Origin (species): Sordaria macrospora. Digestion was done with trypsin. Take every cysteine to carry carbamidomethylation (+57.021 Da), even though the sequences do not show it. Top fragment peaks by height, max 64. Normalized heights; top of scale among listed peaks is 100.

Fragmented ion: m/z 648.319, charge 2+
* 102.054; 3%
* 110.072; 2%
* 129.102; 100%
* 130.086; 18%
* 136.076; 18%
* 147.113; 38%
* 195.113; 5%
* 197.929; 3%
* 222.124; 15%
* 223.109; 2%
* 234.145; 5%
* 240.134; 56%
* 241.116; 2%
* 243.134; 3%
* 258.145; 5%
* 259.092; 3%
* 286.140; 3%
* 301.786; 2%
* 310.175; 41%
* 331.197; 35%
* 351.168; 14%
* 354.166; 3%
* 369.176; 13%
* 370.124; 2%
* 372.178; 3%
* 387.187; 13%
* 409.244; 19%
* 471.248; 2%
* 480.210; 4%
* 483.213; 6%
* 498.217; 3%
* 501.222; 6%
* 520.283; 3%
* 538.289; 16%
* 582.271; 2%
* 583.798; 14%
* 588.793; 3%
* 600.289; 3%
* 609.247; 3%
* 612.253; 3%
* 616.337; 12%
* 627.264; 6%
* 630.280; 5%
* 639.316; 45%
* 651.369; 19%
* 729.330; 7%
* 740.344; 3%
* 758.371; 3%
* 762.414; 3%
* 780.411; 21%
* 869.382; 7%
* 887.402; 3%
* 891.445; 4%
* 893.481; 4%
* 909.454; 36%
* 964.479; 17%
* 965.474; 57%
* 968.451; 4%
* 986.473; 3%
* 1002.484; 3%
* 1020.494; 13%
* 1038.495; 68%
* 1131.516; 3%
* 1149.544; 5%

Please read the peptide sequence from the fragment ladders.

The precursor at m/z 648.319 with charge 2+ has a neutral mass of 1294.623 Da.

y series, read from the C-terminus, beginning at water plus a proton (19.018):
y1 147.113: +128.095 = K
y2 310.175: +163.062 = Y
y3 409.244: +99.069 = V
y4 538.289: +129.045 = E
y5 651.369: +113.080 = L/I
y6 780.411: +129.042 = E
y7 909.454: +129.043 = E
y8 1038.495: +129.041 = E
Interval from the last y ion to the full peptide (MH+): 257.14 = a gap that fits A + W, or E + K, or R + T (order open)

b ions in order from the N-terminus, measured from a proton (1.007):
b2 258.145: +257.138 = a gap that fits E + K, or R + T (order open)
b3 387.187: +129.042 = E
b(n) 758.371: +371.184 = a gap that this step does not resolve
b(n) 887.402: +129.031 = E
b(n) 986.473: +99.071 = V
b(n) 1149.544: +163.071 = Y
Between the last b ion and the whole peptide (MH+ - H2O): 128.08 = K

Sequence with mass gaps: <gap 257.138>EEELEVYK. Mass does not tell L from I, so L stands for either.

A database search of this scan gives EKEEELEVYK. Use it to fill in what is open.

EK accounts for the 257.138 gap (calc. 257.138).
Total: 1294.629 Da calculated, 1294.623 Da from the precursor.

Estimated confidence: 99%
Ions assigned: 102.054 = a1; 129.102 = y1-H2O; 130.086 = y1-NH3; 136.076 = Imm-Y; 147.113 = y1; 240.134 = b2-H2O; 241.116 = b2-NH3; 243.134 = int(EL); 258.145 = b2; 259.092 = int(EE); 310.175 = y2; 354.166 = int(EEL-H2O); 369.176 = b3-H2O; 372.178 = int(EEL); 387.187 = b3; 409.244 = y3; 471.248 = int(ELEV); 498.217 = b4-H2O; 501.222 = int(EEEL); 520.283 = y4-H2O; 538.289 = y4; 583.798 = y9(2+); 627.264 = b5-H2O; 639.316 = parent-H2O(2+); 651.369 = y5; 740.344 = b6-H2O; 758.371 = b6; 762.414 = y6-H2O; 780.411 = y6; 869.382 = b7-H2O; 887.402 = b7; 891.445 = y7-H2O; 909.454 = y7; 968.451 = b8-H2O; 986.473 = b8; 1020.494 = y8-H2O; 1038.495 = y8; 1131.516 = b9-H2O; 1149.544 = b9